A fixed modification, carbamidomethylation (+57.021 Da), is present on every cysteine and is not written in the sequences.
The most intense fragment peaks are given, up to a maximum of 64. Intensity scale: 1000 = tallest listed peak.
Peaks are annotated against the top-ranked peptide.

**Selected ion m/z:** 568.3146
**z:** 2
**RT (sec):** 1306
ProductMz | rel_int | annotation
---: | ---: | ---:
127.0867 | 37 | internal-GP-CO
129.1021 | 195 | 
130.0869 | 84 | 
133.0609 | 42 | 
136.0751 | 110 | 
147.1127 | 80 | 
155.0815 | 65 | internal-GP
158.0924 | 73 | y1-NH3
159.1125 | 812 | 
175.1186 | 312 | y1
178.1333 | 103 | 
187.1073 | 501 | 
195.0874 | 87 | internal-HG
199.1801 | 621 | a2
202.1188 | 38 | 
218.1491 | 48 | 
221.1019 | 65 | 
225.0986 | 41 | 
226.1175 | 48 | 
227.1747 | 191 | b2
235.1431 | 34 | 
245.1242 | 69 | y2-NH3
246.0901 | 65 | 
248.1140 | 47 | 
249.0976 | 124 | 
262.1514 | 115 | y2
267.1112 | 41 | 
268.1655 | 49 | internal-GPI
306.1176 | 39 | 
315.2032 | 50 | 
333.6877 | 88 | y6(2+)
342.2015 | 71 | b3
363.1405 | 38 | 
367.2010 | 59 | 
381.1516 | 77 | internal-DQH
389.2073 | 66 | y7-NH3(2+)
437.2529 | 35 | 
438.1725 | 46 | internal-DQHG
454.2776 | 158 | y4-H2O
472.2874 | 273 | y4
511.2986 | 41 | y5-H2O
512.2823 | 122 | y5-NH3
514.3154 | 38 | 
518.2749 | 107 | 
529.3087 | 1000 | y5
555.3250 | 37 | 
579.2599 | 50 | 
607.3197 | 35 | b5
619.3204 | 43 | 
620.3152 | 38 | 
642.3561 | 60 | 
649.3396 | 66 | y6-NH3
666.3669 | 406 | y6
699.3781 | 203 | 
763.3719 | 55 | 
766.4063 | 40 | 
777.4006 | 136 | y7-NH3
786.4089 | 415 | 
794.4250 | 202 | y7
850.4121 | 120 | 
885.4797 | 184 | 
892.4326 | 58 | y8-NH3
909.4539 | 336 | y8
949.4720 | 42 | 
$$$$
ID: LIDQHGPISR
Confidence: 99%
Modifications: none; Chemical formula: C49H82N16O15; Calculated mass: 1134.6146 Da; Precursor mass error: +0.1 ppm; Stretches of unproven order: P7-I8
Apparently also in the isolation window: SVVSGSTPVM(ox)R, 2+, precursor 568.29. Ions: b2 187.1073, y4 518.2749, y5 619.3204, y7 763.3719, y8 850.4121, y9 949.4720

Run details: Species listed for the study: Candida albicans and Proteus mirabilis HI4320. Conditions of this sample: strain: HI4320; medium: KBM cell culture medium; treatment: none (unconditioned medium); time: 5 h. Digestion enzyme: trypsin. The instrument used was Q Exactive HF.